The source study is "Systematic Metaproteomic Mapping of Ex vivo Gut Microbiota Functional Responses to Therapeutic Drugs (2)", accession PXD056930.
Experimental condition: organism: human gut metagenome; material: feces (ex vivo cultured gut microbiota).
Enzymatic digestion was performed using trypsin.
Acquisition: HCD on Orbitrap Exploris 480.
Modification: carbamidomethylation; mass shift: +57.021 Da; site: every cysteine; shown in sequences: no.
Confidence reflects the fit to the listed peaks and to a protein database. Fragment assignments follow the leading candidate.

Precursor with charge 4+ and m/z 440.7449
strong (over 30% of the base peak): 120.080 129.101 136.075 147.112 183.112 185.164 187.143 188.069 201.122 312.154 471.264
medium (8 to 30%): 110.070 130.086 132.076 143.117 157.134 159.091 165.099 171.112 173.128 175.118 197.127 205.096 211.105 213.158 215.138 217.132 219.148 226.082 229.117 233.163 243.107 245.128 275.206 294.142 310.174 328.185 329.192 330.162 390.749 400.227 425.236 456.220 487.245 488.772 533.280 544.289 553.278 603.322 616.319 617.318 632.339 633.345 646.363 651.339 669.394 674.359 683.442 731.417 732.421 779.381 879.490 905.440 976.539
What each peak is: {"120.080": "Imm-F", "129.101": "y1-H2O", "130.086": "y1-NH3", "147.112": "y1", "201.122": "a2", "211.105": "b2-H2O", "229.117": "b2", "275.206": "y2", "312.154": "b3-H2O", "330.162": "b3", "425.236": "b4-H2O", "487.245": "y4-H2O", "488.772": "y8 2+", "544.289": "y9-NH3 2+", "616.319": "y5-NH3", "633.345": "y5", "732.421": "y6", "879.490": "y7", "976.539": "y8"}
Call: EVTLVNQPFVKDDKK
Confidence: secure
Next best: -
Modified residues: none | Molecular formula: C79H130N20O25 | Monoisotopic mass: 1758.9516 Da | Mass error: -0.6 ppm | Precursor neutral mass: 1758.950 Da | Residues whose order the peaks leave open: E1-V2, L4-Q7, K11-D13